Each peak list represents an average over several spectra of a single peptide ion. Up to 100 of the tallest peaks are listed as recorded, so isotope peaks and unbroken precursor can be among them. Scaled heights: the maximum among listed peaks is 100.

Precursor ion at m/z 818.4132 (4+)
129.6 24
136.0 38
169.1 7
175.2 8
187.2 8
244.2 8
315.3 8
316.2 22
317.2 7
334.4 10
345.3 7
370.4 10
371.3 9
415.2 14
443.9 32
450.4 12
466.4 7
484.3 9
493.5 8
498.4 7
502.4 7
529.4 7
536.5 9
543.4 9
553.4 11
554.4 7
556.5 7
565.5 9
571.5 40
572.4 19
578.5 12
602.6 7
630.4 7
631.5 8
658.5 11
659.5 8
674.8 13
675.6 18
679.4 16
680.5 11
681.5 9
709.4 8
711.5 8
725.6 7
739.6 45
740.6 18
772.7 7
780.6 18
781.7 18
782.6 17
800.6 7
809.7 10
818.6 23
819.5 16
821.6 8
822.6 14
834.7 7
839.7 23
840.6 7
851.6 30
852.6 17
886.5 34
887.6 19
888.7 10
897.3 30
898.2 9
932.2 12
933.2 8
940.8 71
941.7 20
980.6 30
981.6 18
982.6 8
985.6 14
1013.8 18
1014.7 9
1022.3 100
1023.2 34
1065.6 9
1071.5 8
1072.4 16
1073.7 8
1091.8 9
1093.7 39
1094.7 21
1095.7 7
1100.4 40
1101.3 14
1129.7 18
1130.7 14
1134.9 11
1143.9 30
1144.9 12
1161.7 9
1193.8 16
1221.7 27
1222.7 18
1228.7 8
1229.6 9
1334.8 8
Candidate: KLESLPAM[Oxidation]VSGVYSDDNNLQLEATTQFRK (0.99)
Mods: oxidation on M8
Calculated monoisotopic mass: 3269.6238 Da
Matched intensity: 57%
Order not shown by the fragments: K1-L5, P6-A7, D16-N18, F27-K29
Fragment assignments:
y3	450.4
y4	578.5
y5	679.4
y6	780.6
y7	851.6
y8	980.6
y9	1093.7
y10	1221.7
y11	1334.8
y14^2	839.7
y15^2	897.3
y16^2	940.8
y17^2	1022.3
y18^2	1071.5
y19^2	1100.4
y20^2	1143.9
b5	571.5
b7	739.6
b7^2	370.4
b8	886.5
b8^2	443.9
b9	985.6
b9^2	493.5
b11	1129.7
b11^2	565.5
b12	1228.7
b5-18	553.4
a7	711.5
imm(Y)	136.0
b5+i	572.4
b7+i	740.6
y7+i	852.6
b8+i	887.6
y8+i	981.6
y9+i	1094.7
b11+i	1130.7
y10+i	1222.7

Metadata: Sample from Zea mays. Fragmented using HCD. Fragment masses are of low resolution, good to about 0.5 m/z.